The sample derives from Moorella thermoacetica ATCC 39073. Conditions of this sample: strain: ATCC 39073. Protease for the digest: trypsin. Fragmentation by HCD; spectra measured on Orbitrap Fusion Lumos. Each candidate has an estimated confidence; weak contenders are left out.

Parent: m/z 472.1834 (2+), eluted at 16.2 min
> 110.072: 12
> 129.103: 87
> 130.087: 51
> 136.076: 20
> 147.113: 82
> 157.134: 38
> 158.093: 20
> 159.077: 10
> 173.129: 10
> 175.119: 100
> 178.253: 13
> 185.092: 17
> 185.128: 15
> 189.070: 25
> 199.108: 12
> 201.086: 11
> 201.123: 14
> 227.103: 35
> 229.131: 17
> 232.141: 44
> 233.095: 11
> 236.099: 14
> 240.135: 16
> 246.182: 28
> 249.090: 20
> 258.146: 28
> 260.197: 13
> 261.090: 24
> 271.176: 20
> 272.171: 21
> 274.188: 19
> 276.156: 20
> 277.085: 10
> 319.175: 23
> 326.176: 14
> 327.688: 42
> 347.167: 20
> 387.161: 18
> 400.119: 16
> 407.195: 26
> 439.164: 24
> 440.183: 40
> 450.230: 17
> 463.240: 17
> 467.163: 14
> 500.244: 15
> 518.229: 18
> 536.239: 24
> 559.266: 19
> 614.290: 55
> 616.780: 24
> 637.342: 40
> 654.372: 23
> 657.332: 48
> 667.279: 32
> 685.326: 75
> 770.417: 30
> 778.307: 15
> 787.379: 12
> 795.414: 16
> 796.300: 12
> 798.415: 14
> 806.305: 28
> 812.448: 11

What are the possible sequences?
M(+15.99)EMEMEK
Probability: 98%

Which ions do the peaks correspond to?
129.103 (y1-H2O), 130.087 (y1-NH3), 147.113 (y1), 249.090 (a2), 258.146 (y2-H2O), 276.156 (y2), 277.085 (b2), 407.195 (y3), 440.183 (p-CH4SO(2+)), 518.229 (y4-H2O), 536.239 (y4), 667.279 (y5), 778.307 (y6-H2O)
Likely co-fragmented peptide: RDDLNAIK [z=2] - 260.197 (y2), 387.161 (b3), 500.244 (b4), 614.290 (b5), 685.326 (b6), 798.415 (b7)